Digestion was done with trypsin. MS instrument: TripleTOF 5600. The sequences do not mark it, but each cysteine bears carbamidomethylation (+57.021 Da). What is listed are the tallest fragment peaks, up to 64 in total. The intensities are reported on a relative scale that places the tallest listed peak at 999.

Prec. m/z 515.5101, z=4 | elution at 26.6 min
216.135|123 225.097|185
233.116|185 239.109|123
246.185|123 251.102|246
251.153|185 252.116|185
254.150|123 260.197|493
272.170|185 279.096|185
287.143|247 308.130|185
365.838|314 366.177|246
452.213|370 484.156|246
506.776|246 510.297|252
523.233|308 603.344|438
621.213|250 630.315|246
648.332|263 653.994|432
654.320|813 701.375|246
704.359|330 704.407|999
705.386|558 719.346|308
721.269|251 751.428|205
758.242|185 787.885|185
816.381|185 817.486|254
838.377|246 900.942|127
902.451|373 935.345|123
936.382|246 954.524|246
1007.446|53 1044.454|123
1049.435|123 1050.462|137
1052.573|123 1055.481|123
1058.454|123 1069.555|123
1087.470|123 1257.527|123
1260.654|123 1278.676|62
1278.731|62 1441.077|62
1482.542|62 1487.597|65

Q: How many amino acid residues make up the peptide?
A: Its length is 19 residues.

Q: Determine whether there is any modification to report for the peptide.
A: No reportable modification.

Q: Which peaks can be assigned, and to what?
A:
260.197	y2
603.344	y6
704.407	y7
817.486	y8
954.524	y9
1069.555	y10
719.346	y13^2
787.885	y14^2
630.315	y17^3
653.994	y18^3
1260.654	y12-17
1087.470	b10-18
366.177	int(DHI)

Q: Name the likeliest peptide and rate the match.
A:
  VAVNTHCHADHITGTGQLK (almost certain, 99%)

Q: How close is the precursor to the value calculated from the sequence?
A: Using the theoretical m/z of 515.5089, one obtains an error of +2.3 ppm.

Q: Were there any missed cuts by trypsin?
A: No missed sites.

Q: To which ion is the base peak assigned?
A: That's y7 at m/z 704.407, in other words the last 7 residues (TGTGQLK), charge 1+.

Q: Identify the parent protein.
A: Persulfide dioxygenase ETHE1, mitochondrial (A0A8C7SHX1), residues 111 to 129; it is shared, with other genes numbering 2.